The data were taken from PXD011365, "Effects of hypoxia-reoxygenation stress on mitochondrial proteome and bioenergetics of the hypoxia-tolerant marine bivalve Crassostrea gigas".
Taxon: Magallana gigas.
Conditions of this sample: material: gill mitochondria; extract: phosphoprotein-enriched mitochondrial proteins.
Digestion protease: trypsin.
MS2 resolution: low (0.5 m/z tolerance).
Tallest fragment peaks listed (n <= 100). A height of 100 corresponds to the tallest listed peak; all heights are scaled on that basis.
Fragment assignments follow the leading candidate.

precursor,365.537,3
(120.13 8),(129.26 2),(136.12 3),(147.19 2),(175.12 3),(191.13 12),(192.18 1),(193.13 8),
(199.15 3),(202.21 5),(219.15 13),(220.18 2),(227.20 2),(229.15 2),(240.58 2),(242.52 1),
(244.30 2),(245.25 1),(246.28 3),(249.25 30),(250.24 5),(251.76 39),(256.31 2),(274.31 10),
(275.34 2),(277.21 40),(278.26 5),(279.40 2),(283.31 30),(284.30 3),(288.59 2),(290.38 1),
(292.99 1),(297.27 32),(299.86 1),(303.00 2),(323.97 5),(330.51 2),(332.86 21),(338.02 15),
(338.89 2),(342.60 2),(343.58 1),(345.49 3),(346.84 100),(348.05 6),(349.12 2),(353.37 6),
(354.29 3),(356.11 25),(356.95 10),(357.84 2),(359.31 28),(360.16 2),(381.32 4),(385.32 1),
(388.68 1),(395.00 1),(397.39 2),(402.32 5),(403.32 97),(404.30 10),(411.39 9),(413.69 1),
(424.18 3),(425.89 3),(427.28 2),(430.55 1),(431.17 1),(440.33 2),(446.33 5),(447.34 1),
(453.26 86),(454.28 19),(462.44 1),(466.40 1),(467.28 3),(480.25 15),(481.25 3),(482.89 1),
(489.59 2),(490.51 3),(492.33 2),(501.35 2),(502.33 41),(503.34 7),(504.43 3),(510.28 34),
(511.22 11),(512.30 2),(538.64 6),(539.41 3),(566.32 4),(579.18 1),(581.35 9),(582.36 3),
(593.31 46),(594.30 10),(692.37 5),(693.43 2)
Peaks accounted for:
* 175.12 = y1
* 251.76 = y4++
* 274.31 = y2
* 297.27 = b5++
* 346.84 = b6++
* 403.32 = y3
* 404.30 = y3 13C
* 411.39 = b7++
* 480.25 = b4
* 481.25 = b4 13C
* 502.33 = y4
* 503.34 = y4 13C
* 593.31 = b5
* 594.30 = b5 13C
* 692.37 = b6
* 693.43 = b6 13C
Rank 1: IHNDLVEVR
Assignment confidence: confident, 98%
Formula: C47H79N15O15; Intensity explained: 43%